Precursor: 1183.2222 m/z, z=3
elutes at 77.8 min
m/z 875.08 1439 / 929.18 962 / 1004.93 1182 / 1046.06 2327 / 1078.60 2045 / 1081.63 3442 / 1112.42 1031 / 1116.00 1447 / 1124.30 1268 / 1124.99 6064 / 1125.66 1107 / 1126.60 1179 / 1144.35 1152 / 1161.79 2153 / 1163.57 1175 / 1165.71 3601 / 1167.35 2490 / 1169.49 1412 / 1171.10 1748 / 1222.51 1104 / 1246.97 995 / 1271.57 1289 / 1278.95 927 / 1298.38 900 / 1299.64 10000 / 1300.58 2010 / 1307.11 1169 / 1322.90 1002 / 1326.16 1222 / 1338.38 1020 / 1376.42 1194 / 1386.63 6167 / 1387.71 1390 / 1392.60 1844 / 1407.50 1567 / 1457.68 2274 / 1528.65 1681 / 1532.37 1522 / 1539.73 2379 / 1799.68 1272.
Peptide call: QSMPFGSLSSEAGLFFIGYAASPMNFEFMLDR, probability 90%
Calculated mass: 3546.6298 Da; Intensity explained: 64%; Bonds covered: 11 of 31; Measured neutral mass: 3546.645 Da; Order taken from the database: Q1-S7, L8-S9, S10-A12, G13-L14, F16-I17, P23-R32
Assignments: y10 1299.64 | y11 1386.63 | y12 1457.68 | y13 1528.65 | y15(2+) 875.08 | y17(2+) 1004.93 | y18(2+) 1078.60 | y20(2+) 1163.57 | y23(2+) 1307.11 | y25(2+) 1407.50 | b12 1222.51 | b14 1392.60 | b15 1539.73 | b18(2+) 929.18 | b20(2+) 1046.06 | b21(2+) 1081.63 | b22(2+) 1124.99 | b22-H2O(2+) 1116.00 | y10 isotope 1300.58 | y11 isotope 1387.71

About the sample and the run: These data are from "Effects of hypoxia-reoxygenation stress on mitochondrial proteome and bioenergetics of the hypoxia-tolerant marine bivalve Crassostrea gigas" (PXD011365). Sample organism: Magallana gigas. Recorded for this sample: material: gill mitochondria. The enzyme used for digestion was trypsin. Fragmentation = CID. Fragment tolerance: 0.5 m/z.